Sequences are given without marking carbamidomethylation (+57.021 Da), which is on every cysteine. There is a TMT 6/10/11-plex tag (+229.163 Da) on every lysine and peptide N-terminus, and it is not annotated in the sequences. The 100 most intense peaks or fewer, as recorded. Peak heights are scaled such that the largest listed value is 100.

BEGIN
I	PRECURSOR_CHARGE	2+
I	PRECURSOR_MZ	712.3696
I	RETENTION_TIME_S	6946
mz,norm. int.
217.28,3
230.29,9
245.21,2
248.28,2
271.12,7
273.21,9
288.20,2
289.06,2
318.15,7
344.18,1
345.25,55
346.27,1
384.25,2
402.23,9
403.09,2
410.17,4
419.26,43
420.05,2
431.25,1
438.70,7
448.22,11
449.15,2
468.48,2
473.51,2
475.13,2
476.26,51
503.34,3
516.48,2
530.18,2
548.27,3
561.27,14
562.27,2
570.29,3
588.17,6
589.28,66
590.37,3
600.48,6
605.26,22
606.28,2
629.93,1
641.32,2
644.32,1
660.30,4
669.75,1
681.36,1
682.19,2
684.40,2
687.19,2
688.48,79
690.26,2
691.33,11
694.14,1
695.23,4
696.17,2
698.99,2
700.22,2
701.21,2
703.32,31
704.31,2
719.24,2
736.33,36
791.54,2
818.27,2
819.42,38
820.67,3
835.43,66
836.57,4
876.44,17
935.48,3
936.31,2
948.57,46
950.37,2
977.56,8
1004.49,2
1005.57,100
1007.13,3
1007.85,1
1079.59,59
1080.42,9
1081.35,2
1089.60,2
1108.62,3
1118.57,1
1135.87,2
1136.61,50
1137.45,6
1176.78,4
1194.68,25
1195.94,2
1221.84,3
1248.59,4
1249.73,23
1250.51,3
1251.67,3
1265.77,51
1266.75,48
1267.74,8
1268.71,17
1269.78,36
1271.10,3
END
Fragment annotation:
y2 +IR: 288.20
y3 +M: 419.26
y4 +E: 548.27
y5 +G: 605.26
y6 +M: 736.33
y7 +V: 835.43
y8 +I: 948.57
y9 +M: 1079.59
b1 +D: 345.25
b2 +M: 476.26
b3 +I: 589.28
b4 +V: 688.48
b5 +M: 819.42
b6 +G: 876.44
b7 +E: 1005.57
b8 +M: 1136.61
b9 +I: 1249.73
y2-NH3: 271.12
y3-NH3: 402.23
a2: 448.22
a3: 561.27
a7: 977.56
a8: 1108.62
precursor-H2O++: 703.32
y3-NH3 isotope: 403.09
b3 isotope: 590.37
y5 isotope: 606.28
y7 isotope: 836.57
y9 isotope: 1080.42
b8 isotope: 1137.45
Rank 1: DMIVMGEMIR (0.99)
Chemical formula: C57[13C]4H107N14[15N]O17S3
Monoisotopic mass: 1422.7236 Da
Error: +0.7 ppm
Share of listed intensity explained: 71%
Bonds covered: 9 of 9
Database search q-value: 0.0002
From protein: L-type lectin-like domain-containing protein (PAPYR_3401, A0ABQ8URN2)
Location: 349-358
Taxon: Paratrimastix pyriformis
Order not shown by the fragments: none

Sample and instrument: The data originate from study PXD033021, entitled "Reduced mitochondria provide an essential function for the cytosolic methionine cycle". Biological source: Paratrimastix pyriformis. Sample details: material: cells; tmt channels: differential centrifugation subcellular fractions (LOPIT). Proteins were proteolysed with trypsin. Data were collected with CID fragmentation on Orbitrap Fusion. Expect fragment mass errors of up to 0.5 m/z.